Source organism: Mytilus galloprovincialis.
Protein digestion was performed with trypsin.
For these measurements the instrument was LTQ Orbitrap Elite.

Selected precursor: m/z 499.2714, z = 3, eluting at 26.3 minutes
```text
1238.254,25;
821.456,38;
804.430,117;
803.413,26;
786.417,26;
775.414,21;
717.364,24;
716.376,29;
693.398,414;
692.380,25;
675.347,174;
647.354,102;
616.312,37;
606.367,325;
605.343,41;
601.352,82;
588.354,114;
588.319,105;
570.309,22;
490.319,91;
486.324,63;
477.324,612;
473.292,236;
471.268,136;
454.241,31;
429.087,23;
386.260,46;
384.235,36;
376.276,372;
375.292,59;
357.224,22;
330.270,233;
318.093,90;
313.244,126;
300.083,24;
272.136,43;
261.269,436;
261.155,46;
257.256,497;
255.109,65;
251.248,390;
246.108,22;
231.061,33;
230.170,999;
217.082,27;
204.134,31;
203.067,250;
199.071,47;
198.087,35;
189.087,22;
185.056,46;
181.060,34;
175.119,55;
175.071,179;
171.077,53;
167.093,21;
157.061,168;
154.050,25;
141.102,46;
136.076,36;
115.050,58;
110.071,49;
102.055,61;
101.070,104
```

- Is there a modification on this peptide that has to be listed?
  Yes, report a TMT 6/10/11-plex tag on K4 and a TMT 6/10/11-plex tag on K9.

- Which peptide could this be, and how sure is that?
  SDDK[TMT6plex]QSETK[TMT6plex]
How sure: 0.99
Also possible: n/a

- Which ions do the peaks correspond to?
  Imm-Q 101.070 | Imm-E 102.055 | a2 175.071 | b2-18 185.056 | b2 203.067 | intact tag 230.170 | b3-18 300.083 | b3 318.093 | y1 376.276 | y2 477.324 | int DDK[TMT6plex] 588.319 | y3-18 588.354 | int DK[TMT6plex]Q 601.352 | y3 606.367 | a4 647.354 | b4 675.347 | y4 693.398 | int DDK[TMT6plex]Q 716.376 | a5 775.414 | b5 803.413 | y5-17 804.430 | y5 821.456